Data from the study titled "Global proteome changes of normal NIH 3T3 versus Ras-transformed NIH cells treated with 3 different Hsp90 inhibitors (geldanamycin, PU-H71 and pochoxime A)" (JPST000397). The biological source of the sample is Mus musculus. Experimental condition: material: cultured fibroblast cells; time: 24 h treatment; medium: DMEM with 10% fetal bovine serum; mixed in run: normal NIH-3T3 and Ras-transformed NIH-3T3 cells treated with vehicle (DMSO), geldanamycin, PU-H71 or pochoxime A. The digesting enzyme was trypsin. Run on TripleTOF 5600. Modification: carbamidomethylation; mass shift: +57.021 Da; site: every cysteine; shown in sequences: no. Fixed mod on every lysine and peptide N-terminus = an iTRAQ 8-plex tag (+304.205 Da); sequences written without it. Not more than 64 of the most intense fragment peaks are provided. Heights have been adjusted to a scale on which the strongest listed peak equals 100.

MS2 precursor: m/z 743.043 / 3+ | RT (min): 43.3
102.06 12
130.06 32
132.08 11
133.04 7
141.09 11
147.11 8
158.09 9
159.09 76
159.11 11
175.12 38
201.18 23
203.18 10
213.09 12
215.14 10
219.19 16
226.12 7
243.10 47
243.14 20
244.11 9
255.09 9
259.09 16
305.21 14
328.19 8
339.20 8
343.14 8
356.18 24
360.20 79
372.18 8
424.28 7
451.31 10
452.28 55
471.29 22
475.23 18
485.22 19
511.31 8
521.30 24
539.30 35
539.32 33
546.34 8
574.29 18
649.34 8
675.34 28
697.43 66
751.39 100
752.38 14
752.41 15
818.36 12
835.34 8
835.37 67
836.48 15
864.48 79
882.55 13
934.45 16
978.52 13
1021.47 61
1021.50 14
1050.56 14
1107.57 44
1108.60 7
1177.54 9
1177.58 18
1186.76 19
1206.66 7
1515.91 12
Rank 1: FSPDLWGVSVCTVDGQR
Estimated confidence: 99%
Also possible: -
PTMs: only the fixed ones; Matched intensity: 59%; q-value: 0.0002; Protein: Glutaminase kidney isoform, mitochondrial (Gls, D3Z7P3); Protein positions: 261-277; Species: Mus musculus
Peaks accounted for: y1 (175.12), y3 (360.20), y4 (475.23), y5 (574.29), y6 (675.34), y7 (835.37), y8 (934.45), y9 (1021.47), y11 (1177.58), b1 (452.28), b2 (539.32), b4 (751.39), b5 (864.48), b6 (1050.56), b7 (1107.57), b8 (1206.66), y1-NH3 (158.09), y7-NH3 (818.36), b2-H2O (521.30), a1 (424.28), a2 (511.31), a5 (836.48), int PD (213.09), int WG (244.11), imm(W) (159.09), whole tag (305.21)